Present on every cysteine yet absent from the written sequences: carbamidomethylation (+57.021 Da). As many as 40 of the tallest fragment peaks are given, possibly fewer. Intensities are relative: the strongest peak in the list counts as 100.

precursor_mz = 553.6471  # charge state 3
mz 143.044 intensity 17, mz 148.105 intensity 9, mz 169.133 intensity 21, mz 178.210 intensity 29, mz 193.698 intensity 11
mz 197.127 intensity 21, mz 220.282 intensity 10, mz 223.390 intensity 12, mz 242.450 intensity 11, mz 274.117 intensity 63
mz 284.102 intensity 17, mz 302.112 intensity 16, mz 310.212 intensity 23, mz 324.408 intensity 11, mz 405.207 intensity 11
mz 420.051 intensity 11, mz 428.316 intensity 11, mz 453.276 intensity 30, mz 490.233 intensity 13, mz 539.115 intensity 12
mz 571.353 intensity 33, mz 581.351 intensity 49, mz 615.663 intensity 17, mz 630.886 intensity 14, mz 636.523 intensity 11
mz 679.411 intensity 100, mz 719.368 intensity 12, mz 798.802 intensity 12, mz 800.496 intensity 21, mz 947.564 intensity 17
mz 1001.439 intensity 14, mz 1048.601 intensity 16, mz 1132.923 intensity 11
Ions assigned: int(PV-CO) at 169.13 | int(PV) at 197.13 | a2 at 274.12 | b2-H2O at 284.10 | b2 at 302.11 | int(PVL) at 310.21 | y12+++ at 453.28 | y5 at 571.35 | y10++ at 581.35 | y11++ at 630.89 | y12++ at 679.41 | y7 at 800.50 | y8 at 947.56 | y9 at 1048.60
Peptide: DWPVLTFTKPVSLR, confident, 99%
Calculated mass: 1657.9192 Da | Mass error: +0.2 ppm | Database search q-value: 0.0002 | Observed mass: 1657.919 Da

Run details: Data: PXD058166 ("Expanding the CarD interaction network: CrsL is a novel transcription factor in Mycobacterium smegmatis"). Species: Mycolicibacterium smegmatis. Experimental condition: material: cells; genotype: CarD-FLAG; treatment: anhydrotetracycline induction; dose: 1 ng/mL anhydrotetracycline; time: stationary phase (24 h); medium: Middlebrook 7H9 with 0.2% glycerol and 0.05% Tween 80; extract: anti-FLAG immunoprecipitation eluate. The peptides come from proteins digested with trypsin. MS instrument: Orbitrap Fusion Lumos | fragmentation: HCD.